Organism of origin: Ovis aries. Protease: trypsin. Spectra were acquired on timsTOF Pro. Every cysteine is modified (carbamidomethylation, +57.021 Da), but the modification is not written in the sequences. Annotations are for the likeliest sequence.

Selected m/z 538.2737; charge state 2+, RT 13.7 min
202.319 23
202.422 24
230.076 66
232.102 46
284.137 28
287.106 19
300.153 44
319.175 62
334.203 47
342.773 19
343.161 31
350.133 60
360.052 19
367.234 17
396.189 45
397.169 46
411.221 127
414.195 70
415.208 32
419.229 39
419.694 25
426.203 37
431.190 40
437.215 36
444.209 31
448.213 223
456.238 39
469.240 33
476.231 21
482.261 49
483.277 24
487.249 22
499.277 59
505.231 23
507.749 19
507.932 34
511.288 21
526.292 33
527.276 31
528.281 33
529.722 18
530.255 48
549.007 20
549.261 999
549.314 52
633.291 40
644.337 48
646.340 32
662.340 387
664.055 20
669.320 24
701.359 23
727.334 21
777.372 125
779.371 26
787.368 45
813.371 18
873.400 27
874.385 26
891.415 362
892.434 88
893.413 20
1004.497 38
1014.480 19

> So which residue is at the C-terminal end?
Arginine (R)

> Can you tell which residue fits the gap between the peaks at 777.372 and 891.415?
The step is 114.043; asparagine (N) has residue mass 114.043 and matches it.

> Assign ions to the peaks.
319.175: y(3) +SGR; 448.213: y(4) +E; 549.261: y(5) +T; 662.340: y(6) +I; 777.372: y(7) +D; 891.415: y(8) +N; 1004.497: y(9) +L; 414.195: b(4); 527.276: b(5) +I; 431.190: y(4)-17; 644.337: y(6)-18; 873.400: y(8)-18; 874.385: y(8)-17; 396.189: b(4)-18; 397.169: b(4)-17; 230.076: int(ND); 343.161: int(LND); 444.209: int(NDIT)

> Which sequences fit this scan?
ALNDITESGR (confidence 99%)

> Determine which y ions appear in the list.
y3, y4, y5, y6, y7, y8 and y9.

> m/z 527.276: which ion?
Ion b(5) is the peak at m/z 527.276: the first 5 residues (ALNDI), charge 1+.